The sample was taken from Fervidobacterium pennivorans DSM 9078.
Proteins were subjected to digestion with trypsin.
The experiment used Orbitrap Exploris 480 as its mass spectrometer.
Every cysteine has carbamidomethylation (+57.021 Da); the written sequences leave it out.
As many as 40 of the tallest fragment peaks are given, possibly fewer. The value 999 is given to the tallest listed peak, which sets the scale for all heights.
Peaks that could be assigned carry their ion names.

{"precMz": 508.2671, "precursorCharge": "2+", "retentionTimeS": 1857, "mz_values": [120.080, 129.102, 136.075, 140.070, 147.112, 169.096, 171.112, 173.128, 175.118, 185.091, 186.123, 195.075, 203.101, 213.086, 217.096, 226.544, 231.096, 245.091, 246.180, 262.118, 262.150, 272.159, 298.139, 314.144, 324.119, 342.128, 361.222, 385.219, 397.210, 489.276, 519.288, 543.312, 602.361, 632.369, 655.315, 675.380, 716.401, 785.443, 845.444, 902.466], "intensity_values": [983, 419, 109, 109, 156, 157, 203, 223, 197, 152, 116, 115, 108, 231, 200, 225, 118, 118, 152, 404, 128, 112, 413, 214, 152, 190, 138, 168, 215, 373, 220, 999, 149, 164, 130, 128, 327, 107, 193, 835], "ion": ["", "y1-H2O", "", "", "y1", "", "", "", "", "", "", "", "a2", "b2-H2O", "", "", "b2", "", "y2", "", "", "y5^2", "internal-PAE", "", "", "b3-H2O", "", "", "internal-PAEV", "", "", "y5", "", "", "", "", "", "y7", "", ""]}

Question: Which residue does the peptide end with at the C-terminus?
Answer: K, lysine.

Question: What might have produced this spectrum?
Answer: ETEIPAEVK - very strong
Apparently also in the isolation window: IGENIQVSR, charge 2, m/z 508.28; its peaks: 171.11: b2, 175.12: y1, 262.15: y2, 489.28: y4, 602.36: y5, 716.40: y6, 845.44: y7, 902.47: y8